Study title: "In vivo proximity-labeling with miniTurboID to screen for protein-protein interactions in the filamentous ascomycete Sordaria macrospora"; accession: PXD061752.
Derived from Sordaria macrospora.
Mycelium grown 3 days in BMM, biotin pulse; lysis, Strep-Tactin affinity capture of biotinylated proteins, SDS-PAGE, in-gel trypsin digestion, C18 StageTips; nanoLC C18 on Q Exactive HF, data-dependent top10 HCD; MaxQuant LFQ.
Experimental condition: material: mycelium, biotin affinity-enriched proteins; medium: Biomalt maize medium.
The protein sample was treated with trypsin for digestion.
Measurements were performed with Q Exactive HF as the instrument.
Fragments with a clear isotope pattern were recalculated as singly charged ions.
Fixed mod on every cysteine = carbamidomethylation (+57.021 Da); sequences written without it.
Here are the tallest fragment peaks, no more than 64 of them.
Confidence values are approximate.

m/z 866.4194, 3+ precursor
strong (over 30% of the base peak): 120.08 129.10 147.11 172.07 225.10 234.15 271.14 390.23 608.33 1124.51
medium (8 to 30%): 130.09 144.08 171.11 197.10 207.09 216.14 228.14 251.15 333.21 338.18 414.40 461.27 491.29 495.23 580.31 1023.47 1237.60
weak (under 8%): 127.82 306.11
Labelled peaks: {"y1 +K": 147.11, "y2 +S": 234.15, "y3 +V": 333.21, "y4 +G": 390.23, "y5 +A": 461.27, "y10": 1023.47, "y11 +T": 1124.51, "y12 +L": 1237.60, "y1-H2O": 129.10, "y1-NH3": 130.09, "y2-H2O": 216.14, "int. NG-CO": 144.08, "int. NG": 172.07, "int. SH-CO": 197.10, "int. SH-H2O": 207.09, "int. SH": 225.10, "int. AGV": 228.14, "int. HL": 251.15, "int. NGV": 271.14, "int. SHL": 338.18, "Imm-F": 120.08}
Hits: {"GTQIM(+15.99)YRNGVSHLTANDDFAGVSK": 0.90}
Theoretical neutral mass: 2596.2340 Da
Explained intensity: 85%
Bond coverage: 8 of 23
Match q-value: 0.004
Source protein: Biotin carboxylase (SMACR_09567, A0A8S8ZG96)
Order taken from the database: G1-H12, A15-F19